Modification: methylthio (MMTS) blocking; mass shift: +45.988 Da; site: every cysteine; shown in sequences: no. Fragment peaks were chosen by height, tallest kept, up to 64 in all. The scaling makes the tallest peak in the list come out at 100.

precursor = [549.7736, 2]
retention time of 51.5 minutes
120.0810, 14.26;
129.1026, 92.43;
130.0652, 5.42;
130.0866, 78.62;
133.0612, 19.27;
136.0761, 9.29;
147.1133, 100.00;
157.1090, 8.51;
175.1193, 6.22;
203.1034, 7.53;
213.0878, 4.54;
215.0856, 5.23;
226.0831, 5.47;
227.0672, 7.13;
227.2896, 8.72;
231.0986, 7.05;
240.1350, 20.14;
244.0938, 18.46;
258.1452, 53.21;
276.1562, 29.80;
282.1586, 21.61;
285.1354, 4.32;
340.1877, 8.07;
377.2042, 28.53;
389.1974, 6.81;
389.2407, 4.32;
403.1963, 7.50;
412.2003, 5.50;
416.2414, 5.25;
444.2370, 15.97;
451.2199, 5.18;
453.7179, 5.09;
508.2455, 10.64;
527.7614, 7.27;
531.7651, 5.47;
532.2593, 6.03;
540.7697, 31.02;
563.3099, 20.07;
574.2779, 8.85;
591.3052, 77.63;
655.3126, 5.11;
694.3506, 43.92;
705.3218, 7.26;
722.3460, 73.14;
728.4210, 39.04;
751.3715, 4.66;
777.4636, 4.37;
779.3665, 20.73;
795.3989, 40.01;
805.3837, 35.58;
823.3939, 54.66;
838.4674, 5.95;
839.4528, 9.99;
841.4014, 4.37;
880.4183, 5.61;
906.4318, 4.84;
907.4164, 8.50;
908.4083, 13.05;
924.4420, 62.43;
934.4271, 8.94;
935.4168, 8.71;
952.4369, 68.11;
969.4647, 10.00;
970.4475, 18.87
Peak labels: y1 = 147.1133, y2 = 276.1562, y3 = 377.2042, y4 = 508.2455, y5 = 655.3126, y6 = 841.4014, b3 = 444.2370, b4 = 591.3052, b5 = 722.3460, b6 = 823.3939, b6(2+) = 412.2003, b7 = 952.4369, y1-18 = 129.1026, y1-17 = 130.0866, y2-18 = 258.1452, b4-17 = 574.2779, b5-17 = 705.3218, b6-18 = 805.3837, b6-18(2+) = 403.1963, b7-18 = 934.4271, b7-17 = 935.4168, a3 = 416.2414, a4 = 563.3099, a5 = 694.3506, a6 = 795.3989, a7 = 924.4420, prec-18(2+) = 540.7697, int. TE-28 = 203.1034, int. TE-18 = 213.0878, int. TE = 231.0986, imm. F = 120.0810
Assignment: RTWFMTEK
Assignment confidence: near certain
Elemental formula: C50H75N13O13S | Theoretical neutral mass: 1097.5328 Da | Cleavages seen: 6 of 7

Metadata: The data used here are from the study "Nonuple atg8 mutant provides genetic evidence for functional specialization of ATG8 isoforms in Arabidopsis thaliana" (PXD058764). The sample was obtained from Arabidopsis thaliana. Sample conditions: strain: Col-0; material: seedlings, 7-day-old; extract: streptavidin pull-down of biotinylated proteins, on-bead trypsin digest. Protein cleavage by trypsin. Acquisition details: instrument Orbitrap Exploris 480, fragmentation HCD.